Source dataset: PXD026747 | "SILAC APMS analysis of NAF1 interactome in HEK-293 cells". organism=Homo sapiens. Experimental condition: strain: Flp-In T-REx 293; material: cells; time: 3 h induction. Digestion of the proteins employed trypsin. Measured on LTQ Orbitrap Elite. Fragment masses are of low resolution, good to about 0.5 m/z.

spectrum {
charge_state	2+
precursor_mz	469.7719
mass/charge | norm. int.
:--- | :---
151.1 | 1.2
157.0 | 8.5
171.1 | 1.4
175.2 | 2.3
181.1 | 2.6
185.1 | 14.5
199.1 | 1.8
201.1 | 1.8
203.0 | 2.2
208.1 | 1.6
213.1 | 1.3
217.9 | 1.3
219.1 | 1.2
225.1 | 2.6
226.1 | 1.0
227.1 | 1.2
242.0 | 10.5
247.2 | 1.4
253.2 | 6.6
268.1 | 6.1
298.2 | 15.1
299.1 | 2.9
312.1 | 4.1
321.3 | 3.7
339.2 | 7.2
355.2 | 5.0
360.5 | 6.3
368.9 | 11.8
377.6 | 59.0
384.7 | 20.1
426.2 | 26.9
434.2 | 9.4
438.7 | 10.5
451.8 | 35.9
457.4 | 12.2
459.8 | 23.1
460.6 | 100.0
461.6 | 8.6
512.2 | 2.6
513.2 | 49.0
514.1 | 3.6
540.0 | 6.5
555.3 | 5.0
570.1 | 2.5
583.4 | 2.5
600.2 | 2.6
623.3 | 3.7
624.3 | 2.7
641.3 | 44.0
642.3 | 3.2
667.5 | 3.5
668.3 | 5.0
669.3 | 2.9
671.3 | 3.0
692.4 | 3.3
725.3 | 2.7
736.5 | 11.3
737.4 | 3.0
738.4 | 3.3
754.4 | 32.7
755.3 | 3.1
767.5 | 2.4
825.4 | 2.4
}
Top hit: ALLQSSASR(+6)
P(correct): 99%
Chemical formula: C32[13C]6H69N13O14; Precursor mass error: +0.5 ppm; Matched intensity: 64%; Backbone bonds with an ion: 7 of 8; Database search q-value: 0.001; Species: Homo sapiens; Measured neutral mass: 937.529 Da; Order not fixed by the main ion series: none
Fragment assignments: a2 (157.0); y1 (181.1); b2 (185.1); y2 (268.1); b3 (298.2); y3 (339.2); y7-H2O²⁺ (368.9); y7²⁺ (377.6); y4 or b4 (426.2); y8²⁺ (434.2); precursor-H2O²⁺ (460.6); y5 (513.2); y5 M+1 (514.1); b6 (600.2); y6-H2O (623.3); y6 (641.3); y6 M+1 (642.3); b7 (671.3); y7 (754.4); y7 M+1 (755.3)